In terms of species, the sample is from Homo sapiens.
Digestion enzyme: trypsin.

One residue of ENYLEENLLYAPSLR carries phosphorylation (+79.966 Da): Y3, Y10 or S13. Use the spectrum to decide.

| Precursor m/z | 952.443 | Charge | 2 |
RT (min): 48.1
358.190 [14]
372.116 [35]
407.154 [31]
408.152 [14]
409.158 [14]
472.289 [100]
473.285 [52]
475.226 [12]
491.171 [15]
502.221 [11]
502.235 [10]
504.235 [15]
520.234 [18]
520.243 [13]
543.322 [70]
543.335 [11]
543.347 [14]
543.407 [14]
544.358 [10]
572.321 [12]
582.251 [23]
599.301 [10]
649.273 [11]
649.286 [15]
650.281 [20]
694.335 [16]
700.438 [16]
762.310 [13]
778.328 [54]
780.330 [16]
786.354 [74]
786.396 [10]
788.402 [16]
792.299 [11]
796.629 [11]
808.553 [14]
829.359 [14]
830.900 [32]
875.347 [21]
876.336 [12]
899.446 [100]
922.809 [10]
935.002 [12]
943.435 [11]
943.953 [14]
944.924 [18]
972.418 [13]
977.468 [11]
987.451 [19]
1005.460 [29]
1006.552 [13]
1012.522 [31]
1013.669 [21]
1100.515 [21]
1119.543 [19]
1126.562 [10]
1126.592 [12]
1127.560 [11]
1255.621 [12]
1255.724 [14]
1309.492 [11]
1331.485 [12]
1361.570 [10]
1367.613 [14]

The ion evidence from y4 at 472.289, y5 at 543.322 and b10 at 1361.570 matches a modified Y10 and not a modification on S13. A fit to b6 at 778.328, y6 at 786.354 and y7 at 899.446 is obtained with Y10 and not with Y3. ENYLEENLLY(+79.97)APSLR, with Y10 as the site.

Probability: 0.99
Peak assignments: 407.15: b3 | 472.29: y4 | 502.24: b4-H2O | 520.24: b4 | 543.32: y5 | 649.29: b5 | 778.33: b6 | 786.35: y6 | 830.90: y13++ | 875.35: b7-NH3 | 899.45: y7 | 943.44: precursor-H2O++ | 987.45: b8-H2O | 1005.46: b8 | 1012.52: y8 | 1100.52: b9-H2O | 1126.56: y9 | 1127.56: y9 iso1 | 1255.62: y10 | 1361.57: b10 | 1367.61: y11-NH3